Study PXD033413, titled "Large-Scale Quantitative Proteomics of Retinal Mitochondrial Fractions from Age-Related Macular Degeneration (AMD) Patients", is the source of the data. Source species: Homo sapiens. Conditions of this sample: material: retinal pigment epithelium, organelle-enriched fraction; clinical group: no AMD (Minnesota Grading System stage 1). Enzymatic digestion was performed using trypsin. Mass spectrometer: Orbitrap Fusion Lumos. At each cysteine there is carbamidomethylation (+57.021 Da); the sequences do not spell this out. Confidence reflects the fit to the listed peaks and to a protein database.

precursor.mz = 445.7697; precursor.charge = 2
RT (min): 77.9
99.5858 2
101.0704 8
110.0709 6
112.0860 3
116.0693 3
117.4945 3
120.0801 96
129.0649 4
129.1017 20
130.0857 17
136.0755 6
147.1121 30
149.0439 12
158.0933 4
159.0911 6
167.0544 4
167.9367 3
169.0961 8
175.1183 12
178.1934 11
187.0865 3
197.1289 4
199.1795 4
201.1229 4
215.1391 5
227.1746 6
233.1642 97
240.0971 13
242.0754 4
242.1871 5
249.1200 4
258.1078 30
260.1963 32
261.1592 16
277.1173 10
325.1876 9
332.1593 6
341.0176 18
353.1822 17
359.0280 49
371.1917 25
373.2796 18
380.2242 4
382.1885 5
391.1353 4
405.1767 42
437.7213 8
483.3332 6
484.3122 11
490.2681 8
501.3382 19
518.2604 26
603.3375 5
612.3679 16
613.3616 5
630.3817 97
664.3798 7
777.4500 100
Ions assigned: 101.07 [Q immonium], 120.08 [F immonium], 129.10 [y_1-H2O+], 130.09 [y_1-NH3+], 147.11 [y_1+], 199.18 [int IL-CO], 227.17 [int IL], 233.16 [a_2+], 240.10 [int EQ-H2O], 242.19 [y_2-H2O+], 258.11 [int EQ], 260.20 [y_2+], 261.16 [b_2+], 277.12 [int FE], 353.18 [int EQI-H2O], 371.19 [int EQI], 373.28 [y_3+], 380.22 [y_6-H2O++], 405.18 [int FEQ], 484.31 [y_4-NH3+], 490.27 [a_4+], 501.34 [y_4+], 518.26 [b_4+], 612.37 [y_5-H2O+], 630.38 [y_5+], 777.45 [y_6+]
Best hit: LFEQILK
Probability correct: 0.99
Alternative assignments: none
Calculated mass: 889.5273 Da
Matched intensity: 77%
Bonds covered: 6 of 6
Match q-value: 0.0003
Neutral mass: 889.525 Da